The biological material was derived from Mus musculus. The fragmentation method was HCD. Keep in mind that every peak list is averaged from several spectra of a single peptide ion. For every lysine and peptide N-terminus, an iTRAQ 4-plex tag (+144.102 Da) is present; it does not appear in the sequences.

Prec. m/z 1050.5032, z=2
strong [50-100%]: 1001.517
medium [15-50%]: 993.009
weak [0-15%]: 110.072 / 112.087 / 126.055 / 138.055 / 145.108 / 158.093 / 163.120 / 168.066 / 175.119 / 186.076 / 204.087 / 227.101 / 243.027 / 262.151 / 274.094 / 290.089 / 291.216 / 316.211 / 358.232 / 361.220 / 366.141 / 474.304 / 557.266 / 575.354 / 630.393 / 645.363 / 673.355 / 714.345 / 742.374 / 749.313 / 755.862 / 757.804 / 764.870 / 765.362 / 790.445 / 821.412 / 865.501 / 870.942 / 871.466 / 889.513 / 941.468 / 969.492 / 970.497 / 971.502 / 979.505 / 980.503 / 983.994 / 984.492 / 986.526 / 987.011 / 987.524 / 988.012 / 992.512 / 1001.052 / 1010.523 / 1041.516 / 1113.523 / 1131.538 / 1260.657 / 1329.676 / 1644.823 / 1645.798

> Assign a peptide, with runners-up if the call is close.
GRWES[Phospho]QQDVSQTLVSR [0.99]

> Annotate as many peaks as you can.
imm(R-NH3) 112.087 | intact tag 145.108 | y1-NH3 158.093 | y1 175.119 | y2 262.151 | b2 358.232 | y3 361.220 | y4 474.304 | b8-H3PO4++ 557.266 | y5 575.354 | a4 645.363 | b4 673.355 | b5-H3PO4 742.374 | b12-H3PO4++ 764.870 | b12-H3PO4++ 13C 765.362 | y7 790.445 | b13-H3PO4++ 821.412 | b14-H3PO4++ 870.942 | y8 889.513 | y9-H2O 986.526 | p-H3PO4++ 1001.517 | b8-H3PO4 1113.523 | y11 1260.657 | y12-H3PO4 1329.676